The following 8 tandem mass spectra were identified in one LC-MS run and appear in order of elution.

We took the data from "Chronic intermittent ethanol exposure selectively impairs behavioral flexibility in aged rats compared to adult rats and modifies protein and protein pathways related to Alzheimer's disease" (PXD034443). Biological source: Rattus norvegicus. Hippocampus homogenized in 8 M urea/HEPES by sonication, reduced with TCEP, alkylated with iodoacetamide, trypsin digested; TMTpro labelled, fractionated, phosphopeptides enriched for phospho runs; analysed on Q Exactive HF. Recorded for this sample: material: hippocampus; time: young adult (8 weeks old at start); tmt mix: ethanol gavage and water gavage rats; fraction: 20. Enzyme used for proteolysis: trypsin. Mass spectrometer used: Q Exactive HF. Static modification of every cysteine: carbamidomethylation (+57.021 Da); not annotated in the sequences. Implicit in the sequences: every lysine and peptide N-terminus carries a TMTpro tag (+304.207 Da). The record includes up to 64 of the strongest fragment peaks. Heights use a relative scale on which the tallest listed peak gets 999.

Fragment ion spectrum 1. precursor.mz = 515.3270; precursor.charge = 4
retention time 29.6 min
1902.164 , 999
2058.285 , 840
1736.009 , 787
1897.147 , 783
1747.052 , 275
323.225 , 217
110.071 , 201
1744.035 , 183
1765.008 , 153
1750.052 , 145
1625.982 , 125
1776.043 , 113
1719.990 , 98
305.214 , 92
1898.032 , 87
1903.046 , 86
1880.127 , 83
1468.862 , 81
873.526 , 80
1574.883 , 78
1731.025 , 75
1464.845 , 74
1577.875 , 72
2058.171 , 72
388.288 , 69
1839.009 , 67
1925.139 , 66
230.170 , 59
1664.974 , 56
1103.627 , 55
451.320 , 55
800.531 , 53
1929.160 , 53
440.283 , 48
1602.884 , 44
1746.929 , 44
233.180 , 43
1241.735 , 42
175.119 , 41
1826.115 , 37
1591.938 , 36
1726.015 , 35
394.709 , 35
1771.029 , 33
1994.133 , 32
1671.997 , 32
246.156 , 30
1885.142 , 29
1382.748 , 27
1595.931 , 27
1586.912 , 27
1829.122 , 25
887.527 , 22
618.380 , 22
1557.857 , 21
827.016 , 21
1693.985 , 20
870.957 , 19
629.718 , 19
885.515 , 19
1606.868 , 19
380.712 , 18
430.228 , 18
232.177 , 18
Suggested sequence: TSTSQKPLRK, 90%
Error: +0.5 ppm
Explained intensity: 15%
Backbone bonds with an ion: 3 of 9
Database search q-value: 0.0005
Protein: Microtubule-associated protein 6 (Map6, Q63560)
Observed mass: 2057.279 Da
Ion assignments:
2058.285 parent
305.214 tag ion
451.320 y1
800.531 y4-NH3
1241.735 b6
827.016 y9(2+)

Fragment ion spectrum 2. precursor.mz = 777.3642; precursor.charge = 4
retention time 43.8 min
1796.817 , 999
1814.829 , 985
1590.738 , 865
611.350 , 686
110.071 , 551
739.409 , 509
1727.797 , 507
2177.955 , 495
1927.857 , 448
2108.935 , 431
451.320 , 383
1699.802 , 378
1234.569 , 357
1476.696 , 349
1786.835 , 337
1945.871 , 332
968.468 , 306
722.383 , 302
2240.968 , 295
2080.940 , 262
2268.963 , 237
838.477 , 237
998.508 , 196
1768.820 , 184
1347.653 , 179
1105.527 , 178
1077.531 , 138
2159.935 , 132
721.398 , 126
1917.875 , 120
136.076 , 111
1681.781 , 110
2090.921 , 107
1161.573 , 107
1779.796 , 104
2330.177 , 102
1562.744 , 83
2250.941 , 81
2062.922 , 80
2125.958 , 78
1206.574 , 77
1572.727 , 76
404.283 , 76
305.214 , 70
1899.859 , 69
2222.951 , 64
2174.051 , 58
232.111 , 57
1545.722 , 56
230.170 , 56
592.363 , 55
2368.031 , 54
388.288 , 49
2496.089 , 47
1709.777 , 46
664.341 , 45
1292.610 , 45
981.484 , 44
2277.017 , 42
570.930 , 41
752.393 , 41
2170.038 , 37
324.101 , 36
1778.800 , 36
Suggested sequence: VSTCTDHELENHSMYCVQCK, 99%
Error: +0.1 ppm
Explained intensity: 86%
Backbone bonds with an ion: 17 of 19
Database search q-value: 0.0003
Protein: E3 ubiquitin-protein ligase TRIM9 (Trim9, Q91ZY8)
Observed mass: 3105.428 Da
Ion assignments:
1796.817 b13-H2O
1814.829 b13
1590.738 b11
611.350 y2
110.071 imm H
739.409 y3
1727.797 b12
1927.857 b14-H2O
2108.935 b15
451.320 y1
1699.802 a12
1234.569 b8
1476.696 b10
1786.835 a13
1945.871 b14
968.468 b6
722.383 y3-NH3
2240.968 a16
2080.940 a15
2268.963 b16
838.477 y4
998.508 y5
1347.653 b9
1105.527 b7
1077.531 a7
721.398 y3-H2O
1917.875 a14
136.076 imm Y
2090.921 b15-H2O
1161.573 y6
1562.744 a11
2250.941 b16-H2O
1206.574 a8
1572.727 b11-H2O
404.283 b1
305.214 tag ion
592.363 b3
2368.031 b17
2496.089 b18
1709.777 b12-H2O
1292.610 y7
981.484 y5-NH3
752.393 b4
324.101 YC internal

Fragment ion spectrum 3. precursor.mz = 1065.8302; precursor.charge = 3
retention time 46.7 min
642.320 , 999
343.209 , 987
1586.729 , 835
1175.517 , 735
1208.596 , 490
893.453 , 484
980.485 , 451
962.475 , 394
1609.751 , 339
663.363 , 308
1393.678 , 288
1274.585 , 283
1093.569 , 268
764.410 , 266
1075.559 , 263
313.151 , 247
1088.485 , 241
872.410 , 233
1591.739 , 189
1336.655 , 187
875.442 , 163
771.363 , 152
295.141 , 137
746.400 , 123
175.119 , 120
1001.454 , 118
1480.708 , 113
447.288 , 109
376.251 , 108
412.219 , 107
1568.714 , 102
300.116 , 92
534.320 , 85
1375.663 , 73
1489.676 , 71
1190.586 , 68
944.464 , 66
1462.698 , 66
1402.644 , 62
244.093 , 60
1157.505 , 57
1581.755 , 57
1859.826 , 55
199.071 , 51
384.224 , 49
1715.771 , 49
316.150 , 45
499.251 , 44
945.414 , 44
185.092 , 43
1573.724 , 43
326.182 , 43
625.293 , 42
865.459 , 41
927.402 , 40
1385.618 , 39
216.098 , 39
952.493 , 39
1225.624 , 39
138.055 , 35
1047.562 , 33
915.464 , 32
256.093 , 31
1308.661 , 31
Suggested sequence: AASETESLDQGSEPSQVSSETEPSDPAR, 99%
Error: +0.9 ppm
Explained intensity: 94%
Backbone bonds with an ion: 24 of 27
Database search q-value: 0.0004
Protein: HECT-type E3 ubiquitin transferase (Hecw2, D4ADD3)
Observed mass: 3194.469 Da
Ion assignments:
642.320 y6
343.209 y3
1586.729 y15
1175.517 y11
1208.596 b9
893.453 b6
980.485 b7
962.475 b7-H2O
1609.751 b13
663.363 b4
1393.678 b11
1274.585 y12
1093.569 b8
764.410 b5
1075.559 b8-H2O
313.151 y6-NH3(2+)
1088.485 y10
872.410 y8
1591.739 b13-H2O
1336.655 b10
875.442 b6-H2O
771.363 y7
746.400 b5-H2O
175.119 y1
1001.454 y9
1480.708 b12
447.288 b2
376.251 b1
412.219 PSQV internal
1568.714 y15-H2O
534.320 b3
1375.663 b11-H2O
1489.676 y14
1190.586 b9-H2O
1462.698 b12-H2O
1402.644 y13
244.093 DQ internal
1157.505 y11-H2O
1581.755 a13
1859.826 y18
1715.771 y16
316.150 SLD internal
499.251 PSQVS internal
185.092 PS internal
326.182 y3-NH3
625.293 y6-NH3
865.459 a6
1385.618 y13-NH3
216.098 SQ internal
952.493 a7
1308.661 a10

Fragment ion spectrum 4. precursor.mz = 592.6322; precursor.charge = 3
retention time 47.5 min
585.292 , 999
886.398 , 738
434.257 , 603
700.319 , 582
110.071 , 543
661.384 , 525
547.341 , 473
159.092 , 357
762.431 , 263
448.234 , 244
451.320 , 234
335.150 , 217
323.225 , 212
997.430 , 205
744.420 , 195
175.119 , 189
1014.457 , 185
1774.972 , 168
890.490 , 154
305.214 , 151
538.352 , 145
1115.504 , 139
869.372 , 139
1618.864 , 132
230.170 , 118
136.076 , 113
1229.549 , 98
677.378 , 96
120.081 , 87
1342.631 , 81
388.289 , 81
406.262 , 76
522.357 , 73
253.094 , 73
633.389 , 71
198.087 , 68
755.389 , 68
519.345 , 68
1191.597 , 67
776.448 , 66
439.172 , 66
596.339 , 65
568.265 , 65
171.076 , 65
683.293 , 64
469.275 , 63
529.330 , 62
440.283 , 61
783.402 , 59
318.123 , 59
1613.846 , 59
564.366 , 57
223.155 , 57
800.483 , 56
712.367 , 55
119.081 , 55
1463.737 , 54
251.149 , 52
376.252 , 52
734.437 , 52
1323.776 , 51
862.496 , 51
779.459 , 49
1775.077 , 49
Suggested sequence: ELNTQWDHICR, 99%
Error: +0.1 ppm
Explained intensity: 77%
Backbone bonds with an ion: 10 of 10
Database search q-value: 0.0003
Protein: Dystrophin (Dmd, P11530)
Observed mass: 1774.875 Da
Ion assignments:
585.292 y4
886.398 y6
434.257 b1
700.319 y5
110.071 imm H
661.384 b3
547.341 b2
159.092 imm W
762.431 b4
448.234 y3
335.150 y2
997.430 y7-NH3
744.420 b4-H2O
175.119 y1
1014.457 y7
890.490 b5
305.214 tag ion
1115.504 y8
869.372 y6-NH3
1229.549 y9
1342.631 y10
406.262 a1
253.094 DH internal
633.389 a3
519.345 a2
1191.597 b7
439.172 WDH internal
568.265 y4-NH3
683.293 y5-NH3
529.330 b2-H2O
318.123 y2-NH3
223.155 HI-CO internal
712.367 b9-H2O(2+)
251.149 HI internal
734.437 a4
862.496 a5

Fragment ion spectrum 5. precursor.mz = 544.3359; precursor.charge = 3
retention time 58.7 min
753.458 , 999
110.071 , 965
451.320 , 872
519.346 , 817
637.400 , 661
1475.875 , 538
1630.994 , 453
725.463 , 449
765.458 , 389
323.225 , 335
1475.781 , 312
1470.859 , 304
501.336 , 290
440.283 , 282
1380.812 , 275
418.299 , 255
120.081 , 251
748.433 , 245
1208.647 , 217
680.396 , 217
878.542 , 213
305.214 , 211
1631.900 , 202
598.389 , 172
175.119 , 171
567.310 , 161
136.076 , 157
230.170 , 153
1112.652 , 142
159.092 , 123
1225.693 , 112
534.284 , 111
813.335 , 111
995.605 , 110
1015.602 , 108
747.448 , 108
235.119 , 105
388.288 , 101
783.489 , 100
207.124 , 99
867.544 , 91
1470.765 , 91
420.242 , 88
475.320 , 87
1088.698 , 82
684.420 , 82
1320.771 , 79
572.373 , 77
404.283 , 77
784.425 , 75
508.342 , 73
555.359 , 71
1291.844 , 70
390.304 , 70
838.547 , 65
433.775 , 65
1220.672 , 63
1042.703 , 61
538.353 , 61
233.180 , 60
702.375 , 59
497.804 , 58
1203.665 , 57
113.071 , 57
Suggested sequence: ITPHLQWK, 99%
Error: +0.4 ppm
Explained intensity: 58%
Backbone bonds with an ion: 7 of 7
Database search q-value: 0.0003
Protein: Endothelin-converting enzyme-like 1 (Ecel1, Q9JHL3)
Observed mass: 1629.986 Da
Ion assignments:
753.458 b4
110.071 imm H
451.320 y1
519.346 b2
637.400 y2
1630.994 parent
725.463 a4
765.458 y3
501.336 b2-H2O
418.299 b1
748.433 y3-NH3
878.542 y4
305.214 tag ion
598.389 b3-H2O
1112.652 y6
159.092 imm W
1015.602 y5
747.448 y3-H2O
235.119 PH internal
207.124 PH-CO internal
390.304 a1
433.775 b5(2+)
497.804 b6(2+)

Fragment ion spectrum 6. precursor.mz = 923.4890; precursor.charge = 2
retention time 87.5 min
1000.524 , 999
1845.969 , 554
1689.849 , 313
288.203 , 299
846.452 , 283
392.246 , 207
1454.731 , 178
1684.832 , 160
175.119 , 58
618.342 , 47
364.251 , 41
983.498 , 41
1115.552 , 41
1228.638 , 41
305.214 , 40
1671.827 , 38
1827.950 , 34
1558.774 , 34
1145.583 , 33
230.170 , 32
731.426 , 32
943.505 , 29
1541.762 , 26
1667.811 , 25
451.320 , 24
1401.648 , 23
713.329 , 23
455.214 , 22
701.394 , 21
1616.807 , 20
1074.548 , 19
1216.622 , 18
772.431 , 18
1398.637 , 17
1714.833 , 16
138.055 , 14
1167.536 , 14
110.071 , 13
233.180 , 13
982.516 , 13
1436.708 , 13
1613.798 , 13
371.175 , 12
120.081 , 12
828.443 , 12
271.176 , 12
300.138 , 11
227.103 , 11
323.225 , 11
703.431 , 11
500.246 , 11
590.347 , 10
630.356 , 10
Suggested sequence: SPELDPMAALNDIR, 99%
Error: +0.4 ppm
Explained intensity: 79%
Backbone bonds with an ion: 10 of 13
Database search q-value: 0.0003
Observed mass: 1844.963 Da
Ion assignments:
1000.524 y9
1845.969 parent
288.203 y2
846.452 b5
392.246 b1
1454.731 y13
175.119 y1
618.342 b3
364.251 a1
983.498 y9-NH3
1115.552 y10
1228.638 y11
305.214 tag ion
1558.774 b12
1145.583 b8
731.426 b4
943.505 b6
455.214 PELD internal
701.394 y6
1074.548 b7
1216.622 b9
772.431 y7
982.516 y9-H2O
1436.708 y13-H2O
371.175 PMAA internal
828.443 b5-H2O
271.176 y2-NH3
300.138 PMA internal
227.103 PE internal
703.431 a4
500.246 y4-NH3
590.347 a3
630.356 y5

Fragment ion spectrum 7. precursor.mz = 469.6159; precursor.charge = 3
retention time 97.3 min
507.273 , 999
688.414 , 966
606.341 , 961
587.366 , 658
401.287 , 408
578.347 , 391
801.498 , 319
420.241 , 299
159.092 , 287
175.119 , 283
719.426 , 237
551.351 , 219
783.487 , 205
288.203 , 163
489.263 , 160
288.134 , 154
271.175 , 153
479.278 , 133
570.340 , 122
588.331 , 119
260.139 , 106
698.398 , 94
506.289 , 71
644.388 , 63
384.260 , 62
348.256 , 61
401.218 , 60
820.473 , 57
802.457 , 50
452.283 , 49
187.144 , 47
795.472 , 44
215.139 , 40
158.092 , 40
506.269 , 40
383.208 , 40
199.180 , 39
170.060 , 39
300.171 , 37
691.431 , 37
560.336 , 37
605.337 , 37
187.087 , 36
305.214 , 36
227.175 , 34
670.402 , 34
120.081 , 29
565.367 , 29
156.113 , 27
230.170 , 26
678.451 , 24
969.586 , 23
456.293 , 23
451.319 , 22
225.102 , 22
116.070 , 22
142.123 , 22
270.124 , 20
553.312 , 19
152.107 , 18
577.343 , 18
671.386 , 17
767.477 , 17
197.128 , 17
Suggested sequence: DSVLTWLLR, 99%
Error: +0.3 ppm
Explained intensity: 88%
Backbone bonds with an ion: 8 of 8
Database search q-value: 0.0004
Observed mass: 1405.826 Da
Ion assignments:
507.273 b2
688.414 y5
606.341 b3
587.366 y4
401.287 y3
578.347 a3
801.498 y6
420.241 b1
159.092 imm W
175.119 y1
719.426 b4
783.487 y6-H2O
288.203 y2
489.263 b2-H2O
288.134 TW internal
271.175 y2-NH3
479.278 a2
570.340 y4-NH3
588.331 b3-H2O
260.139 TW-CO internal
384.260 y3-NH3
401.218 LTW internal
820.473 b5
802.457 b5-H2O
187.144 LT-CO internal
215.139 LT internal
158.092 y1-NH3
383.208 LTW-H2O internal
199.180 LL-CO internal
300.171 WL internal
691.431 a4
305.214 tag ion
227.175 LL internal
670.402 y5-H2O
969.586 y8-H2O
270.124 TW-H2O internal
671.386 y5-NH3
197.128 LT-H2O internal

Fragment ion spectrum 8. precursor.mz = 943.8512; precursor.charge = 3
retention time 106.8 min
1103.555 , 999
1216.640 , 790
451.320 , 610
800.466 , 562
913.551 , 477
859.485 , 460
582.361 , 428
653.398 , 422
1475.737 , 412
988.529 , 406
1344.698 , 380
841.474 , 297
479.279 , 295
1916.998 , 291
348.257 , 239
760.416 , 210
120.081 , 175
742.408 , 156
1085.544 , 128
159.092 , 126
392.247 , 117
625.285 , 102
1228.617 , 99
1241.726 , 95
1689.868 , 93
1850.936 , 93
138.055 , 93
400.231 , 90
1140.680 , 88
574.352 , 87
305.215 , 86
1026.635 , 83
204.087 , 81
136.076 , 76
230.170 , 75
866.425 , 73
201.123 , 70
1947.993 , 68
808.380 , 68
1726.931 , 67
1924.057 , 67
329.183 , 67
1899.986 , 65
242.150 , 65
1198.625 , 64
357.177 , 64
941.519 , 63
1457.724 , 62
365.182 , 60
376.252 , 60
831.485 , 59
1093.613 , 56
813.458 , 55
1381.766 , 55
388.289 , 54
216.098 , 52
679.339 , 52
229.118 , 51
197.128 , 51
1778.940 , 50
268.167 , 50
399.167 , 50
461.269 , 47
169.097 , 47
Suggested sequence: SSPPSVEDLQMLTNILFAMK, 99%
Error: +0.2 ppm
Explained intensity: 81%
Backbone bonds with an ion: 17 of 19
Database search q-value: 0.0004
Protein: Fasciculation and elongation protein zeta-1 (Fez1, P97577)
Observed mass: 2828.532 Da
Ion assignments:
1103.555 b8
1216.640 b9
451.320 y1
800.466 y4
913.551 y5
859.485 b6
582.361 y2
653.398 y3
1475.737 b11
988.529 b7
1344.698 b10
841.474 b6-H2O
479.279 b2
1916.998 b15
760.416 b5
120.081 imm F
742.408 b5-H2O
1085.544 b8-H2O
392.247 b1
625.285 PPSVED internal
1241.726 y8
1689.868 b13
1140.680 y7
305.215 tag ion
1026.635 y6
201.123 VE-CO internal
329.183 LTN internal
1899.986 b15-NH3
242.150 LQ internal
1198.625 b9-H2O
357.177 DLQ internal
1457.724 b11-H2O
831.485 a6
216.098 TN internal
229.118 VE internal
461.269 b2-H2O